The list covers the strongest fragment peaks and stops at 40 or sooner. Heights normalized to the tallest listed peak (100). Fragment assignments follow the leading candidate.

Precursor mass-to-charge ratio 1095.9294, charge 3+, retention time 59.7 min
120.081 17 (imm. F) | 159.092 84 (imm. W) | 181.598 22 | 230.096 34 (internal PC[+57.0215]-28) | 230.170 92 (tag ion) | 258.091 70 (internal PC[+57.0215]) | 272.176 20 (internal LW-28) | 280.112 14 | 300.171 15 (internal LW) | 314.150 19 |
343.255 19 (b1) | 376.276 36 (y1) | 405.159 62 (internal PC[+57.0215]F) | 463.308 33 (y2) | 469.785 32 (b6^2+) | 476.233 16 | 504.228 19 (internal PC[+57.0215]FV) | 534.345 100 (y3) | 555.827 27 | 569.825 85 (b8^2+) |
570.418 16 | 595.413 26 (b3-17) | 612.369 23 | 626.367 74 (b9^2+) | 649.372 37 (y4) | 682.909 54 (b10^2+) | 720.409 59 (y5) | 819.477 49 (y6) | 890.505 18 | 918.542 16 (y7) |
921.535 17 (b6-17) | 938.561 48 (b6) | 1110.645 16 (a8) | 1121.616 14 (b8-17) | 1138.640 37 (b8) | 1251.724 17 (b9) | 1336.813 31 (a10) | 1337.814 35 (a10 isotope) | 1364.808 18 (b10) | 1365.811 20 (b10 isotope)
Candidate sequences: {"[+229.1629]-LLRPNDAELLWLDGQPC[+57.0215]FVVADASK[+229.1629]": 0.99}
PTMs: a TMT 6/10/11-plex tag on the N-terminus, carbamidomethylation on C17 and a TMT 6/10/11-plex tag on K25
Elemental formula: C143[13C]8H239N35[15N]2O42S
Calculated monoisotopic mass: 3284.7633 Da
Precursor mass error: +0.9 ppm
Share of listed intensity explained: 89%
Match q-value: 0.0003
Protein: Leucine-rich repeat LGI family, member 4 (Lgi4, F7FDT1)
Location: 314-338
Neutral mass: 3284.766 Da

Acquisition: Taxon: Rattus norvegicus. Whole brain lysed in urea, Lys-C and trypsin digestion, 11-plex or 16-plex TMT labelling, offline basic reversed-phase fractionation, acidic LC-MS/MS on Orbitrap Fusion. Recorded for this sample: material: whole brain. Digestion: trypsin. The measurements used Orbitrap Fusion as the mass spectrometer and HCD for fragmentation.